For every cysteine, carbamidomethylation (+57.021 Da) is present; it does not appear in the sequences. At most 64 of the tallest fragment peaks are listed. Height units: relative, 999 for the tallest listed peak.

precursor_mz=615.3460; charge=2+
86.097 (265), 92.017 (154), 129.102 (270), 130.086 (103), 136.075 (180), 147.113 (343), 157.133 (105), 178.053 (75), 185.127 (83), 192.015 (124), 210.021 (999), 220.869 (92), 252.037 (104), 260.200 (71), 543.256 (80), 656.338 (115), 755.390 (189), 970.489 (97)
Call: EREQLVQSIK
Confidence in the match: secure, 99%
Modified residues: none
Molecular formula: C52H92N16O18
Monoisotopic mass: 1228.6776 Da
Share of listed intensity explained: 44%
Order not shown by the fragments: E1-Q4, Q7-S8
Peak assignments: imm(L/I) at 86.097 | y1-H2O at 129.102 | y1-NH3 at 130.086 | y1 at 147.113 | y2 at 260.200 | b4 at 543.256 | b5 at 656.338 | b6 at 755.390 | b8 at 970.489

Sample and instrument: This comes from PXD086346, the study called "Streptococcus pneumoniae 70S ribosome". organism=Streptococcus pneumoniae TIGR4. The study checks for ribosomal protein bL27 and its N-terminal processing in purified 70S ribosomes of Streptococcus pneumoniae. Ribosomes from wild-type TIGR4 are compared with those from a TIGR4 mutant lacking the Prp protease, one run each. Experimental condition: strain: TIGR4; material: purified 70S ribosome; extract: in-gel trypsin digest, three gel slices. Digestion protease: trypsin. Run on Q Exactive HF.